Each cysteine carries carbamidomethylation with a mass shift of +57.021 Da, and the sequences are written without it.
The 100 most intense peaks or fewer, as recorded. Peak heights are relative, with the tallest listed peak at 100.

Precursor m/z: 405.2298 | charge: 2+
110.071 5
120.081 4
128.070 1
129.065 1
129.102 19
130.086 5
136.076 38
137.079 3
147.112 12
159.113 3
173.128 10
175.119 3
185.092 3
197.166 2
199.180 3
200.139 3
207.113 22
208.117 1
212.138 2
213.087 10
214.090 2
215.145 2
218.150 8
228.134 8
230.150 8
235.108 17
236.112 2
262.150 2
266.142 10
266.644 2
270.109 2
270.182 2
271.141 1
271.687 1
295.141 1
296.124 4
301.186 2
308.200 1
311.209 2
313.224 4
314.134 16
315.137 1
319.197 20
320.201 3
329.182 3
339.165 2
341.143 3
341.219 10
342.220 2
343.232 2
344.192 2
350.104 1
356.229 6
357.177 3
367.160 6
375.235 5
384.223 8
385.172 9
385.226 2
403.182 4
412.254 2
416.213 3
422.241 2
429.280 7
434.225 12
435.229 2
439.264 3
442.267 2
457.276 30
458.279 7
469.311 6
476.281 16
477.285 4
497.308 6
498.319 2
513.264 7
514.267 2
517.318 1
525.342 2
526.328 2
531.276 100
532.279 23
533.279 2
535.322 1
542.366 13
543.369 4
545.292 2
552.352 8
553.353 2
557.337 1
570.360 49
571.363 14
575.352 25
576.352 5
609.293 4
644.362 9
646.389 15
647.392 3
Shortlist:
- YAVTLSR (99%)
Molecular formula: C36H60N10O11 | Precursor mass error: +0.9 ppm | Share of listed intensity explained: 22% | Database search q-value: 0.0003 | Precursor neutral mass: 808.445 Da | Order not fixed by the main ion series: none
Assigned peaks: 136.08 -> Y immonium | 137.08 -> Y immonium 13C | 175.12 -> y1 | 207.11 -> a2 | 208.12 -> a2 13C | 235.11 -> b2 | 236.11 -> b2 13C | 262.15 -> y2 | 375.24 -> y3 | 476.28 -> y4 | 477.29 -> y4 13C | 557.34 -> y5-H2O | 575.35 -> y5 | 576.35 -> y5 13C | 646.39 -> y6 | 647.39 -> y6 13C
Likely interfering peptide: TKGGIIIPDTAK (3+), giving 147.11 -> y1 | 218.15 -> y2 | 230.15 -> b2 | 319.20 -> y3 | 344.19 -> b4 | 434.23 -> y4 | 457.28 -> b5 | 531.28 -> y5 | 570.36 -> b6 | 644.36 -> y6

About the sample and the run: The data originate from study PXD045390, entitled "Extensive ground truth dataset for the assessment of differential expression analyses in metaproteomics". The enzyme used for digestion was trypsin. Fragmentation: HCD; instrument: Orbitrap Exploris 480.